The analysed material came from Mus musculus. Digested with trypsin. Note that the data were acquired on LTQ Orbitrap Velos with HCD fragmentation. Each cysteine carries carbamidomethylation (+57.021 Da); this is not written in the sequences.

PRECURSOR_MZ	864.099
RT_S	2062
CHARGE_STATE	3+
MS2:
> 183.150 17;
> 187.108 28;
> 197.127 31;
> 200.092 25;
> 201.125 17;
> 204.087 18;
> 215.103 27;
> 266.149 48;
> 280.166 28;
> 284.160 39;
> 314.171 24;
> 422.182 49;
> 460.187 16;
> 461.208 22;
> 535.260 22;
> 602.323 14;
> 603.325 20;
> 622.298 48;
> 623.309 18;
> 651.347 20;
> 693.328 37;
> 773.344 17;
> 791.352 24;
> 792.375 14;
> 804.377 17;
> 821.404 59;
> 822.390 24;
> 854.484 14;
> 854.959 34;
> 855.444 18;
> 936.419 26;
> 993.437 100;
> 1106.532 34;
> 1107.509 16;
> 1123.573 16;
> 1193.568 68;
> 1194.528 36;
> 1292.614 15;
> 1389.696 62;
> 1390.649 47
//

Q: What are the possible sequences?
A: DVVM[+15.9949]TQTPLSLPVSLGDQASISCR
Probability correct: 0.99

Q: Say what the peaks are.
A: [(187.108, "a2"), (197.127, "PV internal"), (201.125, "LS internal"), (215.103, "b2"), (266.149, "PVS-H2O internal"), (284.160, "PVS internal"), (314.171, "b3"), (422.182, "y3"), (461.208, "b4"), (535.260, "y4"), (622.298, "y5"), (693.328, "y6"), (773.344, "b7-H2O"), (791.352, "b7"), (804.377, "y7-NH3"), (821.404, "y7"), (936.419, "y8"), (993.437, "y9"), (1106.532, "y10"), (1193.568, "y11"), (1292.614, "y12"), (1389.696, "y13")]